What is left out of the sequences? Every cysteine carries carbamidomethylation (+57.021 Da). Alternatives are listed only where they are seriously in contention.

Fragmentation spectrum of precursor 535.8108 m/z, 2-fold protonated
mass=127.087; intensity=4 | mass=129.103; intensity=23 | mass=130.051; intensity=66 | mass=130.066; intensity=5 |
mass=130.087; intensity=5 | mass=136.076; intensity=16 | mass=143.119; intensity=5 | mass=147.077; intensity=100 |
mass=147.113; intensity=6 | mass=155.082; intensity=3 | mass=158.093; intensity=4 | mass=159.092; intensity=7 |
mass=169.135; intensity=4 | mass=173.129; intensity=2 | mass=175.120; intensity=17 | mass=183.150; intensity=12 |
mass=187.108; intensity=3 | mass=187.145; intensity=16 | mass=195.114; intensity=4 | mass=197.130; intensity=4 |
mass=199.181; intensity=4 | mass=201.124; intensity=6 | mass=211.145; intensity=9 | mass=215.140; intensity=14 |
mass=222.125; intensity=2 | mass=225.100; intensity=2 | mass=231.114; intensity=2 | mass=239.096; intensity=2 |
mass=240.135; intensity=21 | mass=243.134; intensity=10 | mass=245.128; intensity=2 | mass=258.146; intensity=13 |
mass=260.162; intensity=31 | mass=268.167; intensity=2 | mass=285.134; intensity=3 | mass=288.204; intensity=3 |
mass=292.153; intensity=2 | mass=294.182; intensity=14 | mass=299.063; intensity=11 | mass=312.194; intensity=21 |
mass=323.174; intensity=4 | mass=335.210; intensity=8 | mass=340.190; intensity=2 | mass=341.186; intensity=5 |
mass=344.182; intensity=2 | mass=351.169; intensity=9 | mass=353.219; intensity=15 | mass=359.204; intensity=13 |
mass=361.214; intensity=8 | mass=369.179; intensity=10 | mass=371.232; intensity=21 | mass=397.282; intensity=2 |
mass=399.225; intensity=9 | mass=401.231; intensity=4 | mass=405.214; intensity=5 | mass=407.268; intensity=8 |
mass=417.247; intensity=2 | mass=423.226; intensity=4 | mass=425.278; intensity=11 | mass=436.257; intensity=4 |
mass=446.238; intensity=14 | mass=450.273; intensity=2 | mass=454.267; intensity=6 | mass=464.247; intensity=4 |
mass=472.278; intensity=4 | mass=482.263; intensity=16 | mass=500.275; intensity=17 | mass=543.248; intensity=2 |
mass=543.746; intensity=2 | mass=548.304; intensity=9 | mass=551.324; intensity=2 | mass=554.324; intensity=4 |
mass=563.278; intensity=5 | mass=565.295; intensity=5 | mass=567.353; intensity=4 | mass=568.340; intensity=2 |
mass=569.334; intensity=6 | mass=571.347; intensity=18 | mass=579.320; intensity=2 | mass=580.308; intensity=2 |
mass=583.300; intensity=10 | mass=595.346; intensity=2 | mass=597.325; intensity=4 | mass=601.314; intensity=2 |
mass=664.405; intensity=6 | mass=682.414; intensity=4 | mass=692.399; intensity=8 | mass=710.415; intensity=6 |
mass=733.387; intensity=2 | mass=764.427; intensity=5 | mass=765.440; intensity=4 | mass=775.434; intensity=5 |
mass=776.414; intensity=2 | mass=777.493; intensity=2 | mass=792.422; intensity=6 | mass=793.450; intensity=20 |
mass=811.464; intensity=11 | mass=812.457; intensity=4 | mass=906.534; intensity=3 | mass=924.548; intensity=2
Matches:
1. EKLEPITLQ | 99%
Formula: C48H83N11O16
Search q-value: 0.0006
Source protein: Neuronal cell adhesion molecule (NRCAM, Q92823)
Measured neutral mass: 1069.607 Da
Cleavage: one end was not made by the enzyme
Order not shown by the fragments: E1-K2
Peak labels: 130.051 = y(1)-NH3; 147.077 = y(1); 183.150 = int PI-CO; 187.145 = int IT-CO; 197.130 = int IT-H2O; 211.145 = int PI; 215.140 = int IT; 240.135 = b(2)-H2O; 243.134 = y(2)-NH3; 258.146 = b(2); 260.162 = y(2); 294.182 = int PIT-H2O; 312.194 = int PIT; 340.190 = int LEP; 344.182 = y(3)-NH3; 353.219 = b(3)-H2O; 361.214 = y(3); 371.232 = b(3); 425.278 = int PITL; 454.267 = b(8)-NH3++; 472.278 = a(4); 482.263 = b(4)-H2O; 500.275 = b(4); 554.324 = y(5)-NH3; 569.334 = a(5); 571.347 = y(5); 579.320 = b(5)-H2O; 580.308 = b(5)-NH3; 597.325 = b(5); 682.414 = a(6); 692.399 = b(6)-H2O; 710.415 = b(6); 793.450 = b(7)-H2O; 811.464 = b(7); 906.534 = b(8)-H2O; 924.548 = b(8)

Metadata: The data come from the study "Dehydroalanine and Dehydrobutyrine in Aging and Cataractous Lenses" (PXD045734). Material from Homo sapiens was analysed. Digestion was done with trypsin. Spectra from Q Exactive, fragmentation method HCD.